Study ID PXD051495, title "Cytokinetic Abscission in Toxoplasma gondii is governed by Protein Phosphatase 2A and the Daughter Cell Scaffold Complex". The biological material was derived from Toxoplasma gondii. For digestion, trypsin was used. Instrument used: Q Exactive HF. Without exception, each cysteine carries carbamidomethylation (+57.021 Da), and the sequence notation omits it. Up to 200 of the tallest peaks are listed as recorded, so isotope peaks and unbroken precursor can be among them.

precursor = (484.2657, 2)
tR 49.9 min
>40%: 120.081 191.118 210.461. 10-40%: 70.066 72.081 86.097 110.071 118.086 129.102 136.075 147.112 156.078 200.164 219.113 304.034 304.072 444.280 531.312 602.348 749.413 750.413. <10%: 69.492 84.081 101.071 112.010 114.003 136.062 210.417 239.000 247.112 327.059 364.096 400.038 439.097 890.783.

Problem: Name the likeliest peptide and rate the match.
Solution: AFFASPSLK
How sure: near certain

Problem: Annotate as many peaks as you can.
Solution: {"120.081": "imm F", "191.118": "a2", "86.097": "imm L/I", "749.413": "y7", "219.113": "b2", "444.280": "y4", "531.312": "y5", "129.102": "y1-18", "602.348": "y6", "750.413": "y7 isotope", "147.112": "y1", "70.066": "imm P", "84.081": "imm K-17"}

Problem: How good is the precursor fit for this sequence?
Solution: theoretical_mz=484.2660; error=-0.6 ppm.

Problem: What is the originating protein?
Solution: 6-phosphogluconate dehydrogenase, decarboxylating (TGME49_307850, S8EQR1), residues 400 to 408.